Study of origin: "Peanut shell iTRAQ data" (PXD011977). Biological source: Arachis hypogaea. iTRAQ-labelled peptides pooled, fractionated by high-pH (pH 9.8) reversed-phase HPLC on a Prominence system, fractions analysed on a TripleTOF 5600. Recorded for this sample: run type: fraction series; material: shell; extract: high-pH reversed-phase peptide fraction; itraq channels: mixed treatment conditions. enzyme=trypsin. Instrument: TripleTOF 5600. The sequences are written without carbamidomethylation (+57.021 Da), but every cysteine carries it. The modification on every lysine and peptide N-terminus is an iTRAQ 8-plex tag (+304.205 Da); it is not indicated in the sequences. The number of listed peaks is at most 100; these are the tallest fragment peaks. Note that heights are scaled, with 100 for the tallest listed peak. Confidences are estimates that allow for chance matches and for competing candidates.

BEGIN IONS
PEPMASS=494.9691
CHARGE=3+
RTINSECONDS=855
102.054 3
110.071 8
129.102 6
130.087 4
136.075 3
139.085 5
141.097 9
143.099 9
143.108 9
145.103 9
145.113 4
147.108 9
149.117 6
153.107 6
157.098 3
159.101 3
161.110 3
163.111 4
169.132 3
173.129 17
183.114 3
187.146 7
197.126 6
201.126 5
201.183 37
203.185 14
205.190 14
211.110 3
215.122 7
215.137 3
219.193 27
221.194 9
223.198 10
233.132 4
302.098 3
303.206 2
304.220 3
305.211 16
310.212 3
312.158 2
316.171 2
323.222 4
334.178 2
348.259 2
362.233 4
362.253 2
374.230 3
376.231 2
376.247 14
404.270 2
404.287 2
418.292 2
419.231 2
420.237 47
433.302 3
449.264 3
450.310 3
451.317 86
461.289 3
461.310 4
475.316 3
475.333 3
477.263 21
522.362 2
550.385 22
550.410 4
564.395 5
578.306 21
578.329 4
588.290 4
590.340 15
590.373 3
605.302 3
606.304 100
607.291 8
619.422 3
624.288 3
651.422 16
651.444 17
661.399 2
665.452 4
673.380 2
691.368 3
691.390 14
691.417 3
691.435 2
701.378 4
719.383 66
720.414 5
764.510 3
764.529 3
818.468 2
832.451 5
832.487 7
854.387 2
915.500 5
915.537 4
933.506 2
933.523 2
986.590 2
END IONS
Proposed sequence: N[Deamidated]GEILTVK, probability 0.99
PTMs: deamidation on N1
Calculated monoisotopic mass: 1481.8915 Da
Matched intensity: 52%
Backbone bonds with an ion: 7 of 7
Measured neutral mass: 1481.885 Da
Residues whose order the peaks leave open: none
Marked peaks: 606.304 -> b3, 451.317 -> y1, 719.383 -> b4, 420.237 -> b1, 550.385 -> y2, 578.306 -> a3, 477.263 -> b2, 651.444 -> y3, 305.211 -> cleaved tag, 691.390 -> a4, 187.146 -> int. LT-CO, 832.487 -> b5, 197.126 -> int. LT-H2O, 915.500 -> b6-H2O, 588.290 -> b3-H2O, 701.378 -> b4-H2O, 102.054 -> E immonium, 764.510 -> y4, 449.264 -> a2, 215.137 -> int. LT, 933.523 -> b6